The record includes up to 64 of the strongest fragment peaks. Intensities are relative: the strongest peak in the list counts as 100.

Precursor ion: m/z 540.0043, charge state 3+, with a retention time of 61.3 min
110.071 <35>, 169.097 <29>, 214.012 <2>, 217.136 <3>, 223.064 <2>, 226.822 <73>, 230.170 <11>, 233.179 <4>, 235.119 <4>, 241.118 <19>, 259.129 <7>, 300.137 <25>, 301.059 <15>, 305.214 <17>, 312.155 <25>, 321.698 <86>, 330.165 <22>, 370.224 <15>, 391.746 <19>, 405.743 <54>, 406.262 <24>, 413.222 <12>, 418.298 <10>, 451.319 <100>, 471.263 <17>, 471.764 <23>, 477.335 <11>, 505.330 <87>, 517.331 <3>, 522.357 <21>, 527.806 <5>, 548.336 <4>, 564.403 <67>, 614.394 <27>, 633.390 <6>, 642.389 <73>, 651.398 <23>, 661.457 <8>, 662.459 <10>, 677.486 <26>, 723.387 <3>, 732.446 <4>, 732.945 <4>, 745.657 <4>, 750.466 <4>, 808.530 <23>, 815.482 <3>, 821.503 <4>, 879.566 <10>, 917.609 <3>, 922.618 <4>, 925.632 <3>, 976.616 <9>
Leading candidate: (+304.21)-TVHPAMLIK(+304.21)
Conf.: secure, 99%
Other contenders: nothing close
Elemental formula: C62[13C]14H130N14[15N]4O17S
Share of listed intensity explained: 69%
Bond coverage: 8 of 8
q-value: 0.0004
Order not fixed by the main ion series: none
Fragment matches: imm(H) (110.071), int. PA (169.097), int. HP (235.119), int. PAM (300.137), whole tag (305.214), b3(2+) (321.698), b4(2+) (370.224), b5(2+) (405.743), b1 (406.262), int. PAML (413.222), y1 (451.319), b6(2+) (471.263), a2 (477.335), b2 (505.330), b7(2+) (527.806), y2 (564.403), a3 (614.394), b3 (642.389), y3 (677.486), y4 (808.530), y5 (879.566), y6 (976.616)

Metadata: The sample was sourced from Bdellovibrio bacteriovorus HD100. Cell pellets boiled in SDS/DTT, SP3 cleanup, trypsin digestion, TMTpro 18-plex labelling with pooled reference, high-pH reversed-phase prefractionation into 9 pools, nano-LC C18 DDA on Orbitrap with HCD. Recorded for this sample: strain: HD100 and K-12 MG1655; material: cell pellet; genotype: wild type; medium: Ca/HEPES buffer. The protease here was trypsin. MS/MS acquired on Orbitrap Fusion Lumos.